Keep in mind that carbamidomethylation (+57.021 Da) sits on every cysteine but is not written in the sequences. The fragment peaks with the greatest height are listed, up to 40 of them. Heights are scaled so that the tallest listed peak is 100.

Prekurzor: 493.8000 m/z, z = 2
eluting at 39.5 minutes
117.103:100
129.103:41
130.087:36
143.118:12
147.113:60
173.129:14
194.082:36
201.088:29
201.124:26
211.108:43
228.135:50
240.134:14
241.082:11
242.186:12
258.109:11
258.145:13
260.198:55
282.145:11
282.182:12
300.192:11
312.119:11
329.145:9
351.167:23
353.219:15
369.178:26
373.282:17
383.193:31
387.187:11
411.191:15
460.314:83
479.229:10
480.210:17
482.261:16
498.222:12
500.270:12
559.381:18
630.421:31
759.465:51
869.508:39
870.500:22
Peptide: VQEAVSLLK
Assignment confidence: 0.99
Mods: none
Elemental formula: C44H79N11O14
Bonds covered: 7 of 8
From protein: Phosphate acetyltransferase (pta, A0A0B7GS72)
Precursor neutral mass: 985.585 Da
Annotated peaks:
- y1, 147.11
- y2, 260.20
- y3, 373.28
- y4, 460.31
- y5, 559.38
- y6, 630.42
- y7, 759.47
- b2, 228.14
- y1-H2O, 129.10
- y1-NH3, 130.09
- y2-H2O, 242.19
- y8-H2O, 869.51
- y8-NH3, 870.50
- b2-NH3, 211.11
- b4-NH3, 411.19
- internal-SL-CO, 173.13
- internal-EA, 201.09
- internal-SL, 201.12
- internal-AVS-H2O, 240.13
- internal-QE, 258.11
- internal-AVS, 258.15
- internal-VSL-H2O, 282.18
- internal-VSL, 300.19
- internal-QEA, 329.15
- internal-EAVS, 387.19

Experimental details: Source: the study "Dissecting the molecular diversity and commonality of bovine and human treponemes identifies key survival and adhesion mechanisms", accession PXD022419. Sample conditions: material: cell pellet. The proteins had been digested by trypsin. Data were collected on Q Exactive.